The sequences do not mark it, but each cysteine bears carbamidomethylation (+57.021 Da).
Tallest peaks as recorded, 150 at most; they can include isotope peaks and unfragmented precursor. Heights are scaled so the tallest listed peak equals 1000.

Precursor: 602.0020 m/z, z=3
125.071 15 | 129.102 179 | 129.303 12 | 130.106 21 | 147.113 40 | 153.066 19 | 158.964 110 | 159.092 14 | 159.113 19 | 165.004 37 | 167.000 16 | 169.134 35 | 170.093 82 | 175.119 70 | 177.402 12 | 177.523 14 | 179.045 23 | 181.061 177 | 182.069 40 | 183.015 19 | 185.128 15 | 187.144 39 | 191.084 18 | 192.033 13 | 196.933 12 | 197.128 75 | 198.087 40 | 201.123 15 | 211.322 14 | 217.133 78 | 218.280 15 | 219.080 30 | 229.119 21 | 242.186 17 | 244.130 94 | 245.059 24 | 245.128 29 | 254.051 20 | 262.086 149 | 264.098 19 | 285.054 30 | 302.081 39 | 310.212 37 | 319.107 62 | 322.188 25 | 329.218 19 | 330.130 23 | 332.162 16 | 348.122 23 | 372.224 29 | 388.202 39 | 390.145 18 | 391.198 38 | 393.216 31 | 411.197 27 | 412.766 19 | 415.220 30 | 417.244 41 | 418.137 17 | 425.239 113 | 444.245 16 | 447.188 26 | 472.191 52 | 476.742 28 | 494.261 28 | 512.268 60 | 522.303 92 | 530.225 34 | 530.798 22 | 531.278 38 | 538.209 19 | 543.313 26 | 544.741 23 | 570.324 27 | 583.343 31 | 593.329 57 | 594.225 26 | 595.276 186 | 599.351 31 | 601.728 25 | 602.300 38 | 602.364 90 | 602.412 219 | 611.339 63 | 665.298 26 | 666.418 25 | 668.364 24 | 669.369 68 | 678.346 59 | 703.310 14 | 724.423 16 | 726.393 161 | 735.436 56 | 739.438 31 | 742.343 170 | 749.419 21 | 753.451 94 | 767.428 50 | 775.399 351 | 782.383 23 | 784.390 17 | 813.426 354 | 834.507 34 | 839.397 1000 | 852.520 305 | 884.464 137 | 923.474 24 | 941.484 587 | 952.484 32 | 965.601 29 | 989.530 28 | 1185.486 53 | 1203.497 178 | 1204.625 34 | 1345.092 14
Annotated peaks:
- y1, 147.11
- y3, 393.22
- y5, 595.28
- y6, 742.34
- y7, 839.40
- y8, 952.48
- y8++, 476.74
- b2, 242.19
- b6, 666.42
- b7, 753.45
- b8, 852.52
- b9, 965.60
- y1-H2O, 129.10
- y3-CH4SO, 329.22
- y4-CH4SO, 444.25
- y5-CH4SO, 531.28
- y6-CH4SO, 678.35
- y7-CH4SO, 775.40
- y7-H2O++, 411.20
- b7-H2O, 735.44
- b8-H2O, 834.51
- int(PVI), 310.21
- int(PFS), 332.16
- int(VIDS), 415.22
- int(PVID), 425.24
- int(PFSD), 447.19
- int(PVIDS), 512.27
- int(PFSDM(+15.99)), 594.23
- int(PVIDSV), 611.34
- y1-H2O M+1, 130.11
Peptide: IKPVIDSVLPFSDM(+15.99)VK (confidence 99%)
Modifications: oxidation on M14
Formula: C83H138N18O24S
Calculated monoisotopic mass: 1802.9852 Da
Bond coverage: 9 of 15
Protein match: Putative NAD-dependent alcohol dehydrogenase (adh4, A0A060HUC6)
Organism: Nitrososphaera viennensis
Measured neutral mass: 1802.984 Da

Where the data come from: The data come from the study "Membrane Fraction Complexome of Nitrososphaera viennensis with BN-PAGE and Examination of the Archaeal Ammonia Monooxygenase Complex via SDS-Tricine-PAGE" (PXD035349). Material from Nitrososphaera viennensis EN76 was analysed. Experimental condition: strain: EN76; material: membrane fraction; medium: freshwater medium with ammonium chloride and pyruvate; setting: continuous bioreactor culture; extract: n-dodecyl-beta-D-maltoside solubilised membrane proteins, gel bands. Protein digestion was performed with trypsin. Source instrument: Q Exactive HF. Fragments with a clear isotope pattern were recalculated as singly charged ions.